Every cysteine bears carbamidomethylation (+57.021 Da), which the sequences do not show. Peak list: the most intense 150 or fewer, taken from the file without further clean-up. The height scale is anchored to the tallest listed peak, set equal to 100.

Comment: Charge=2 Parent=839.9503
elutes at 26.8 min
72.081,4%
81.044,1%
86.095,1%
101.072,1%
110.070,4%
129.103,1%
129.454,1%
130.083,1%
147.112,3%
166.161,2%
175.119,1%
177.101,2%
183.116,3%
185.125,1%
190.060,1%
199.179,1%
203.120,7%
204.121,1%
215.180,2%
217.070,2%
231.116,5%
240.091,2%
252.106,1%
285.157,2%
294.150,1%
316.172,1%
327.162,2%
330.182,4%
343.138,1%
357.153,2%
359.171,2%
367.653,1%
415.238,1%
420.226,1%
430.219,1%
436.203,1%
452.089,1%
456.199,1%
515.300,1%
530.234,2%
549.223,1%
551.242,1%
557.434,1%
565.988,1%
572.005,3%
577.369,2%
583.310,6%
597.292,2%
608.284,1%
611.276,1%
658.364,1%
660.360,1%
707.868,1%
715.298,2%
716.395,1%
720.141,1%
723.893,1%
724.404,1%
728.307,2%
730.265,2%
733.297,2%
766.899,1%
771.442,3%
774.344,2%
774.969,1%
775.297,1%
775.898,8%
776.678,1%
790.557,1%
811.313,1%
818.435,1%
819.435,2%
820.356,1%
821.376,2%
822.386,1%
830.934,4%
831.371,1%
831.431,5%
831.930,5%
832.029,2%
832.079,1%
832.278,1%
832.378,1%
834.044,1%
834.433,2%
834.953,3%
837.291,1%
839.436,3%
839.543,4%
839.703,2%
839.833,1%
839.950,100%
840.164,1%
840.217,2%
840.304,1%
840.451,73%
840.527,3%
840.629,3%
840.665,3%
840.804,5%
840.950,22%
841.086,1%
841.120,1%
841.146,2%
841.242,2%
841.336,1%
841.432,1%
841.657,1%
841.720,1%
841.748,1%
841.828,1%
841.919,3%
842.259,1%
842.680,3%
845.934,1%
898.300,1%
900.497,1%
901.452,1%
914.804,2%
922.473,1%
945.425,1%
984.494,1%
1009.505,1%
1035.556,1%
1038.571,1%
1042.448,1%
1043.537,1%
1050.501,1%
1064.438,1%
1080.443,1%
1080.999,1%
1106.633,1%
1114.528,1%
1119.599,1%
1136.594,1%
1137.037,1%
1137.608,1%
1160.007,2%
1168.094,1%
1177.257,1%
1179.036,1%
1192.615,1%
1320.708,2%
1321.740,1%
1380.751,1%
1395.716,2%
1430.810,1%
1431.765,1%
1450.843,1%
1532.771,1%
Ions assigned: y1 (147.112), y5 (658.364), y6 (771.442), y7 (922.473), y8 (1035.556), y9 (1136.594), y11 (1320.708), b2 (231.116), b3 (359.171), b4 (430.219), b12 (1395.716), b13 (1532.771), b13^2+ (766.899), y1-17 (130.083), y9-17 (1119.599), y12-17 (1431.765), y12-17^2+ (716.395), a2 (203.120), p-18^2+ (830.934), p-17^2+ (831.431), imm. V (72.081), imm. L/I (86.095), imm. H (110.070), a2 isotope (204.121), p-17^2+ isotope (831.930)
Suggested sequence: MVQAITLEIFLNHK plus a sodium ion in place of a proton (+21.982 Da), site not determined
Posterior probability: 90%
Neutral mass: 1677.886 Da

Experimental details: The sample was digested using trypsin. The experiment used CID for fragmentation.